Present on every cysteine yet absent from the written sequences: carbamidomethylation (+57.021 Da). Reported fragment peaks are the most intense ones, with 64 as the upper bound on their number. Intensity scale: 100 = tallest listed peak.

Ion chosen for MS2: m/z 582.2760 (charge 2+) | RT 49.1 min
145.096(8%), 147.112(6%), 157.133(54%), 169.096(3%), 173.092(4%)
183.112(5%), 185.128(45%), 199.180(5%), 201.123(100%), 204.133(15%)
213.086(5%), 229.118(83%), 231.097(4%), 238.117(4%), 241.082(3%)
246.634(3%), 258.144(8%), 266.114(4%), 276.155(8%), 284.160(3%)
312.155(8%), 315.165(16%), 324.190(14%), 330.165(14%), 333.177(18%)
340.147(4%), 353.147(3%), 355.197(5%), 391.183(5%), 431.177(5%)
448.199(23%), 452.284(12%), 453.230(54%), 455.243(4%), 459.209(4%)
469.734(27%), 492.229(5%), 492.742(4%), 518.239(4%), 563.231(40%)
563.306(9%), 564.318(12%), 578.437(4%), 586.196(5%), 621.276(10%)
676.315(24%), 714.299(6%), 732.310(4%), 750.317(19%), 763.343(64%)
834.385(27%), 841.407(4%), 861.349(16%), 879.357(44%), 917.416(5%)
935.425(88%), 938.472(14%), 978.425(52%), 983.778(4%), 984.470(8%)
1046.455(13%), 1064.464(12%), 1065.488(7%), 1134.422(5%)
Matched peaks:
y1 +K 147.112
y2 +G 204.133
y3 +E 333.177
y4 +D 448.199
y5 +D 563.231
y6 +L 676.315
y7 +S 763.343
y8 +A 834.385
y9 +T 935.425
y10 +E 1064.464
b2 +VE 229.118
b3 +T 330.165
y3-H2O 315.165
y4-NH3 431.177
y9-H2O 917.416
y9-H2O(2+) 459.209
y10-H2O 1046.455
b3-H2O 312.155
a2 201.123
int TA-CO 145.096
int TA 173.092
int ET-H2O 213.086
int ET 231.097
Putative IDs:
* VETASLDDEGK (99%)
Molecular formula: C47H78N12O22; Precursor mass error: +1.8 ppm; From protein: Type II secretion system protein GspG C-terminal domain-containing protein (Bd0224, Q6MR74)

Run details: Sample conditions: organism: Bdellovibrio bacteriovorus; material: cells; extract: whole cell extract; method: Q Exactive, HCD, 120 min gradient. Cleaved with trypsin. Fragmentation by HCD.